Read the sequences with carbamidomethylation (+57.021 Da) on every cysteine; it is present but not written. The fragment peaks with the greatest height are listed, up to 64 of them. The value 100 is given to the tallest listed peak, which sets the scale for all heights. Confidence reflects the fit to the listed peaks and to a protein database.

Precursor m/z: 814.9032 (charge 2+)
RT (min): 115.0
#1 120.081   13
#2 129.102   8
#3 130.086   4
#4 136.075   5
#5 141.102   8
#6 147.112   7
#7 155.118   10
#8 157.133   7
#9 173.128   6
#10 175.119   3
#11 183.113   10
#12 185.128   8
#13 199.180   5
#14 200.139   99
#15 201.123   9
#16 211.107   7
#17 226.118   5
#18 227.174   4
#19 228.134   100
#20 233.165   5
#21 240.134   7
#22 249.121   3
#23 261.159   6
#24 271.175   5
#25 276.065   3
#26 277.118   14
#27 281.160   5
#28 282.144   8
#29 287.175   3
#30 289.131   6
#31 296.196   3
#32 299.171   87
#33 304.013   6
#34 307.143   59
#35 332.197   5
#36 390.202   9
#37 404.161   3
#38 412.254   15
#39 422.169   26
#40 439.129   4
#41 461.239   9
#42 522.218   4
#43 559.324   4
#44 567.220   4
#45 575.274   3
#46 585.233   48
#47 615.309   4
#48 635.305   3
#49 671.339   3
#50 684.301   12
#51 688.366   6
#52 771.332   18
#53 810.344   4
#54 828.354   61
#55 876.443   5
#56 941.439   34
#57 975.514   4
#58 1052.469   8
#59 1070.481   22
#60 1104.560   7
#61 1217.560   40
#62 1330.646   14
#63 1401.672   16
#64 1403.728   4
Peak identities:
147.112 y1 +K
307.143 y2 +C
422.169 y3 +D
585.233 y4 +Y
684.301 y5 +V
771.332 y6 +S
828.354 y7 +G
941.439 y8 +I
1070.481 y9 +E
1217.560 y10 +F
1401.672 y12 +AL
228.134 b2 +NI
299.171 b3 +A
412.254 b4 +L
559.324 b5 +F
688.366 b6 +E
129.102 y1-H2O
130.086 y1-NH3
289.131 y2-H2O
404.161 y3-H2O
567.220 y4-H2O
810.344 y7-H2O
1052.469 y9-H2O
211.107 b2-NH3
281.160 b3-H2O
282.144 b3-NH3
671.339 b6-NH3
200.139 a2
271.175 a3
157.133 int. IA-CO
185.128 int. IA
233.165 int. LF-CO
249.121 int. FE-CO
261.159 int. LF
276.065 int. DC
277.118 int. FE
332.197 int. ALF
390.202 int. LFE
439.129 int. YDC
461.239 int. ALFE
120.081 imm. F
136.075 imm. Y
Possible peptides:
1) NIALFEIGSVYDCK	high
PTMs: only the fixed ones
Formula: C73H113N17O23S
Calculated mass: 1627.7916 Da
Share of listed intensity explained: 86%
Cleavages seen: 12 of 13
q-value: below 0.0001
Species: Helicobacter cinaedi
Order not shown by the fragments: N1-I2

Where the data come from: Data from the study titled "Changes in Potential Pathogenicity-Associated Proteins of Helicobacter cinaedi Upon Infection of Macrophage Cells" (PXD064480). Organism(s): Helicobacter cinaedi CCUG 18818 = ATCC BAA-847. The sample: strain: ATCC BAA-847. Cleavage enzyme: trypsin. Mass spectrometer: Q Exactive HF.